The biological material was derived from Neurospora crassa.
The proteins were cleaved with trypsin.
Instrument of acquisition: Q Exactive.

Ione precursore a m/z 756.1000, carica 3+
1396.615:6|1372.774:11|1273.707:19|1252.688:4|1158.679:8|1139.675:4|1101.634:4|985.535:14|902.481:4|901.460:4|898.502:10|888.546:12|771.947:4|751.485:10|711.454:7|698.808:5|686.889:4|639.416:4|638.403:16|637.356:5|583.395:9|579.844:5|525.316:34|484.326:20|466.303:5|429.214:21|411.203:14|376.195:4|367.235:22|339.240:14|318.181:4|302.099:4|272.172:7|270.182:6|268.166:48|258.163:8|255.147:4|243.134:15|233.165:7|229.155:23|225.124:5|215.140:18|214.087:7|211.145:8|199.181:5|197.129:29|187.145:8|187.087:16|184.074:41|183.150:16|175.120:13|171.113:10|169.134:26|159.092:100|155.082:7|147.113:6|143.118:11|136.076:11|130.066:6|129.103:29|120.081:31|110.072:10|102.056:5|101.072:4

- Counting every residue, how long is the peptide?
  Number of residues: 21.

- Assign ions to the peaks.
  - 175.120: y1 +R
- 272.172: y2 +P
- 525.316: y5 +PGV
- 638.403: y6 +L
- 751.485: y7 +I
- 888.546: y8 +H
- 1158.679: y11 +GNV
- 579.844: y11(2+)
- 1273.707: y12 +N[Deamidated]
- 637.356: y12(2+)
- 1372.774: y13 +V
- 686.889: y13(2+)
- 771.947: y15(2+) +AV
- 243.134: b2 +EL
- 429.214: b3 +W
- 255.147: y2-17
- 225.124: b2-18
- 411.203: b3-18
- 102.056: a1
- 215.140: a2
- 143.118: internal VA-28
- 155.082: internal PG
- 169.134: internal VP-28
- 171.113: internal VA
- 183.150: internal LP-28
- 197.129: internal VP
- 211.145: internal LP
- 268.166: internal PVA
- 270.182: internal VAV
- 367.235: internal VPVA
- 466.303: internal PVAVV
- 110.072: Imm-H
- 159.092: Imm-W

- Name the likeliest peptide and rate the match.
  ELWVPVAVVN[Deamidated]GNVHILPGVPR (0.99)